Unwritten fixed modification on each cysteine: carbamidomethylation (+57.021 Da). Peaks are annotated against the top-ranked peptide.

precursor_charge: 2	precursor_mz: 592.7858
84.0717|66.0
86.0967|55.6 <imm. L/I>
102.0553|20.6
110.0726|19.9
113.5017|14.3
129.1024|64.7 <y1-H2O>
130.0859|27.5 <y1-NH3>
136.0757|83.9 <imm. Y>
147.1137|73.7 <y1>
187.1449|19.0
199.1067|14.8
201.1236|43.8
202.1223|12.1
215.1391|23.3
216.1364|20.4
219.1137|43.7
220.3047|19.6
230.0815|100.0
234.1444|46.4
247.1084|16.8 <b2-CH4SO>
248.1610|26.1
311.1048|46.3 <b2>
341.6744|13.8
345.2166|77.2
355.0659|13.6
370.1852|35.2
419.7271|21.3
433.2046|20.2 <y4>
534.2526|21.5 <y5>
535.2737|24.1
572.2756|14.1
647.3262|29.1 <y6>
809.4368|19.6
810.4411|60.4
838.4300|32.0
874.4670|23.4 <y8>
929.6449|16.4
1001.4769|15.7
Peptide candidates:
1) YM[+15.9949]VQLTGNDK	secure
Monoisotopic mass: 1183.5543 Da | Precursor error: +2.3 ppm | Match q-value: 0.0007 | Protein's organism: Streptococcus pneumoniae | Measured neutral mass: 1183.557 Da | Order not shown by the fragments: Y1-M2, V3-Q4, G7-D9

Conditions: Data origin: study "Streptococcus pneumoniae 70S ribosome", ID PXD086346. This one is from Streptococcus pneumoniae TIGR4. Recorded for this sample: strain: TIGR4; material: purified 70S ribosome; genotype: wild type; extract: in-gel trypsin digest, three gel slices. Digestion was done with trypsin. These spectra were measured on Q Exactive HF.